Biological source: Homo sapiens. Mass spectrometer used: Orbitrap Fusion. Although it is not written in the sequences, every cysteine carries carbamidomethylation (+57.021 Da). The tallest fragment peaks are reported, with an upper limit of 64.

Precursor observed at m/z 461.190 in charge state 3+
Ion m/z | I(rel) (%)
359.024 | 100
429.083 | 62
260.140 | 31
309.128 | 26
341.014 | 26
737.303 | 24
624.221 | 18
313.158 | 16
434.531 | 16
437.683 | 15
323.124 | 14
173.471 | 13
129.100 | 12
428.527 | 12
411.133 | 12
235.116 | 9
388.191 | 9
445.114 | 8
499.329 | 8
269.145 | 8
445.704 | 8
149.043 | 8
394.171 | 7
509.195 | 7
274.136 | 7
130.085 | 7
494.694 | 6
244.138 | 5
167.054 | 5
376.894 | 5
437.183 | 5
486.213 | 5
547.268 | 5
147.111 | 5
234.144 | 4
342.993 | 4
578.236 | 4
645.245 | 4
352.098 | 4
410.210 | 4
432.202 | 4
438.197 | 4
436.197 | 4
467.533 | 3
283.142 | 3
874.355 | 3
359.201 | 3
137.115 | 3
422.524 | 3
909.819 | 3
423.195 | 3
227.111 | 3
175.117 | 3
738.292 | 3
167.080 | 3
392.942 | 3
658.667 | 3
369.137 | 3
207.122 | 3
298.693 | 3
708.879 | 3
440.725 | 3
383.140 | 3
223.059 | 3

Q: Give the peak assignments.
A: y1 +K = 147.11, y2 +S = 234.14, y3 +C = 394.17, y4 +D = 509.20, y5 +D = 624.22, y6 +L = 737.30, y7 +H = 874.36, y7²⁺ = 437.68, y8²⁺ +P = 486.21, b2 +SR = 244.14, b3 +S(+79.97) = 411.13, b5 +PH = 645.25, b5²⁺ = 323.12, b7²⁺ +LD = 437.18, b8²⁺ +D = 494.69, y1-H2O = 129.10, y1-NH3 = 130.09, b2-NH3 = 227.11, b3-H3PO4 = 313.16, b4-H3PO4 = 410.21, b5-H3PO4 = 547.27, b5-H3PO4²⁺ = 274.14, b7-H3PO4²⁺ = 388.19, b8-H3PO4²⁺ = 445.70, a3 = 383.14, precursor-H3PO4³⁺ = 428.53

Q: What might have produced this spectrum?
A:
1. SRS(+79.97)PHLDDCSK, probability 0.98

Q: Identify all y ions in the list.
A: y1, y2, y3, y4, y5, y6, y7 and y8.

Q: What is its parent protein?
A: CASP8-associated protein 2 (CASP8AP2, Q9UKL3), residues 166 to 176.

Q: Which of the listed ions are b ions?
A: b2, b3, b5, b7 and b8.